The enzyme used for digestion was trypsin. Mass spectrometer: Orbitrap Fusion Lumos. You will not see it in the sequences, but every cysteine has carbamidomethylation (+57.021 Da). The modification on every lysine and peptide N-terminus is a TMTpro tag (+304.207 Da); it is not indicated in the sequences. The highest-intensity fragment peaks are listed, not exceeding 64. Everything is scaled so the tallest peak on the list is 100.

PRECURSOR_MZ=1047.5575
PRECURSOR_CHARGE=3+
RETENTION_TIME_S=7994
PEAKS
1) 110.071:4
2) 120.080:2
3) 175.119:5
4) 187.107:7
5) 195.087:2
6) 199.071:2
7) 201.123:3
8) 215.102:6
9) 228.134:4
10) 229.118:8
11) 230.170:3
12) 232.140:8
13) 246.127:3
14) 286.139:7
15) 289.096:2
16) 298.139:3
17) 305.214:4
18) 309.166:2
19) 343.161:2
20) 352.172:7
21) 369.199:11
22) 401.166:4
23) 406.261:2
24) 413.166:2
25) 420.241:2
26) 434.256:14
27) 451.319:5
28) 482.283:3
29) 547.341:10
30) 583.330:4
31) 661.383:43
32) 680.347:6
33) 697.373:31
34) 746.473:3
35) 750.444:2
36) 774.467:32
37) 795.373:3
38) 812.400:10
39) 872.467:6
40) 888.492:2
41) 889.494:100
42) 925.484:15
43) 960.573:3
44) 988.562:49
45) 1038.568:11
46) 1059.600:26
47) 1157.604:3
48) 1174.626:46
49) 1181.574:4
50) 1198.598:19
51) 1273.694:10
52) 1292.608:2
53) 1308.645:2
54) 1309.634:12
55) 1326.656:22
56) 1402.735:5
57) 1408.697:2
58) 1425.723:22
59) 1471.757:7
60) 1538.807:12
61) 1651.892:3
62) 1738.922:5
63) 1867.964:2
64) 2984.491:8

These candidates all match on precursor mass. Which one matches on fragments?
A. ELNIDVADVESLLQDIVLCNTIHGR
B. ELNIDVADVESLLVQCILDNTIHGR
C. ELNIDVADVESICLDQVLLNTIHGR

The answer is B, ELNIDVADVESLLVQCILDNTIHGR.

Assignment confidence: near certain, 99%
Explained peaks:
| m/z | ion |
|---|---|
| 175.119 | y1 |
| 232.140 | y2 |
| 369.199 | y3 |
| 482.283 | y4 |
| 583.330 | y5 |
| 697.373 | y6 |
| 812.400 | y7 |
| 925.484 | y8 |
| 1038.568 | y9 |
| 1198.598 | y10 |
| 1326.656 | y11 |
| 1425.723 | y12 |
| 1538.807 | y13 |
| 1651.892 | y14 |
| 1738.922 | y15 |
| 1867.964 | y16 |
| 434.256 | b1 |
| 547.341 | b2 |
| 661.383 | b3 |
| 774.467 | b4 |
| 889.494 | b5 |
| 988.562 | b6 |
| 1059.600 | b7 |
| 1174.626 | b8 |
| 1273.694 | b9 |
| 1402.735 | b10 |
| 352.172 | y3-NH3 |
| 680.347 | y6-NH3 |
| 795.373 | y7-NH3 |
| 1181.574 | y10-NH3 |
| 1308.645 | y11-H2O |
| 1309.634 | y11-NH3 |
| 1408.697 | y12-NH3 |
| 872.467 | b5-NH3 |
| 1157.604 | b8-NH3 |
| 1471.757 | b11-H2O |
| 406.261 | a1 |
| 746.473 | a4 |
| 960.573 | a6 |
| 187.107 | internal DV-CO |
| 195.087 | internal HG |
| 201.123 | internal SL |
| 215.102 | internal DV |
| 228.134 | internal LN |
| 229.118 | internal ID |
| 286.139 | internal DVA |
| 289.096 | internal QC |
| 343.161 | internal NID |
| 401.166 | internal DVAD |
| 110.071 | H immonium |
| 305.214 | tag ion |